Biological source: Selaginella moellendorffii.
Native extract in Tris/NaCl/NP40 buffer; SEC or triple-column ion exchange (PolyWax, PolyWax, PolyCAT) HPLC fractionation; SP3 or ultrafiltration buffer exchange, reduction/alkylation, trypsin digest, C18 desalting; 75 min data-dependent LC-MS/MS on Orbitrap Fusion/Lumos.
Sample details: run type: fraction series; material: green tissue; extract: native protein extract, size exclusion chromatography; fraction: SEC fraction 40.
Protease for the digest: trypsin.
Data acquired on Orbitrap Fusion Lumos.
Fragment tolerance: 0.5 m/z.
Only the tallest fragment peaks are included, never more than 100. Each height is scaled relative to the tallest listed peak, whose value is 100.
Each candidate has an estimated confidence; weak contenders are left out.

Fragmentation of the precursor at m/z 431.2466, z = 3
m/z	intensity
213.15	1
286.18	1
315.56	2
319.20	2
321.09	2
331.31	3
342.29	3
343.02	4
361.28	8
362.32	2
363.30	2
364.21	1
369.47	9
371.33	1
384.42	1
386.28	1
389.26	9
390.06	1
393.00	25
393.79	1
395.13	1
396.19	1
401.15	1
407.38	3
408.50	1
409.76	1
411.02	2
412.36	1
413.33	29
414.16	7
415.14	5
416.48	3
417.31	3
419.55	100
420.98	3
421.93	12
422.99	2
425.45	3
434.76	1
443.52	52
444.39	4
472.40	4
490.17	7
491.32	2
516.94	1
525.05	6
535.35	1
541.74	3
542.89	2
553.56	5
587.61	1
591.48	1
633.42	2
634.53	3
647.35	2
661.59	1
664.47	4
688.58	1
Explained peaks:
  342.29 y6++
  369.47 y10+++
  389.26 b4-H2O+
  393.00 y7++
  443.52 y8++
  490.17 b5-H2O+
  491.32 b5-H2O+ iso1
Top hit: EGGYTTIVVKPK, highly likely
Mods: none; Precursor error: -0.3 ppm; Bond coverage: 4 of 11; Precursor neutral mass: 1290.718 Da; Stretches of unproven order: E1-G2, G3-Y4, I7-K12